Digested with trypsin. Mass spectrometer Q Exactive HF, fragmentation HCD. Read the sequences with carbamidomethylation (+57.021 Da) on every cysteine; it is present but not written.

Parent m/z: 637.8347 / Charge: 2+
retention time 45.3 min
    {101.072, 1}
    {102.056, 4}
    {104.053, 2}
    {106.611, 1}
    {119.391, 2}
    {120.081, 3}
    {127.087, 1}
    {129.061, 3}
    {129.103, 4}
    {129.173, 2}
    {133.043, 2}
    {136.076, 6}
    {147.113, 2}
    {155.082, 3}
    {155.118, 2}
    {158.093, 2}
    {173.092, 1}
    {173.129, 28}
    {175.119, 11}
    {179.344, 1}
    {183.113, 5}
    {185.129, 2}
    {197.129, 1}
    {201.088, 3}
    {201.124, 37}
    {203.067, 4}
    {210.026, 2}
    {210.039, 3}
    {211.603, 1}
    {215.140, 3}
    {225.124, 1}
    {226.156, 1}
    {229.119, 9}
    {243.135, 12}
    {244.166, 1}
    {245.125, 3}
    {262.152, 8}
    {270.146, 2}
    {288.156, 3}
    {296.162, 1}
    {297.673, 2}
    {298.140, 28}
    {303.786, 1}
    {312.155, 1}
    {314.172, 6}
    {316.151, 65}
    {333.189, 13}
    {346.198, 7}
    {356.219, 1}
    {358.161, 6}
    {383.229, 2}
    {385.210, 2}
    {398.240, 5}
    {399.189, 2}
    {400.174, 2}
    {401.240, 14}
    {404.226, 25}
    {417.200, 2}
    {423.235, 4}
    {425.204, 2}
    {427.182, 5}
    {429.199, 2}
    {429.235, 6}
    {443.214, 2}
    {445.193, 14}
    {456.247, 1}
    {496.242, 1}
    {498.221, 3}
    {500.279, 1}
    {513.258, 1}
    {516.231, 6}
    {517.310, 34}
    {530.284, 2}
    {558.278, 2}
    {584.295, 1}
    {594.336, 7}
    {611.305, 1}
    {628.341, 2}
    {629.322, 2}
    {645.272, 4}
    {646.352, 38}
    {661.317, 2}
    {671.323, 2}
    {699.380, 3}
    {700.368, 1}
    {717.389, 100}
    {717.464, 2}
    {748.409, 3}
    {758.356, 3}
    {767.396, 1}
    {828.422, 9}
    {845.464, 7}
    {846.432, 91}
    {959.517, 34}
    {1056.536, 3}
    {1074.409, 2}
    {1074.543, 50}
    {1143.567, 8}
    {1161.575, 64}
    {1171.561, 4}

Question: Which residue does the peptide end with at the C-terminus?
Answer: R = arginine.

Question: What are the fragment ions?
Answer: [(175.119, "y1 +R"), (262.152, "y2 +S"), (333.189, "y3 +A"), (404.226, "y4 +A"), (517.310, "y5 +L"), (646.352, "y6 +E"), (717.389, "y7 +A"), (846.432, "y8 +E"), (959.517, "y9 +L"), (1074.543, "y10 +D"), (1161.575, "y11 +S"), (201.124, "b2 +IS"), (316.151, "b3 +D"), (429.235, "b4 +L"), (558.278, "b5 +E"), (629.322, "b6 +A"), (758.356, "b7 +E"), (158.093, "y1-NH3"), (245.125, "y2-NH3"), (500.279, "y5-NH3"), (628.341, "y6-H2O"), (699.380, "y7-H2O"), (700.368, "y7-NH3"), (828.422, "y8-H2O"), (1056.536, "y10-H2O"), (1143.567, "y11-H2O"), (183.113, "b2-H2O"), (298.140, "b3-H2O"), (611.305, "b6-H2O"), (173.129, "a2"), (288.156, "a3"), (401.240, "a4"), (530.284, "a5"), (173.092, "internal-EA-CO"), (185.129, "internal-LA"), (201.088, "internal-EA"), (203.067, "internal-SD"), (215.140, "internal-LE-CO"), (225.124, "internal-LE-H2O"), (229.119, "internal-DL"), (243.135, "internal-LE"), (296.162, "internal-LEA-H2O"), (314.172, "internal-LEA"), (358.161, "internal-DLE"), (385.210, "internal-AELA"), (429.199, "internal-DLEA"), (443.214, "internal-LEAE"), (445.193, "internal-SDLE"), (102.056, "imm. E")]

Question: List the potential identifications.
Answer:
1. ISDLEAELAASR: firm

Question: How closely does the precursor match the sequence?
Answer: We calculate m/z 637.8330, so the error is +2.7 ppm.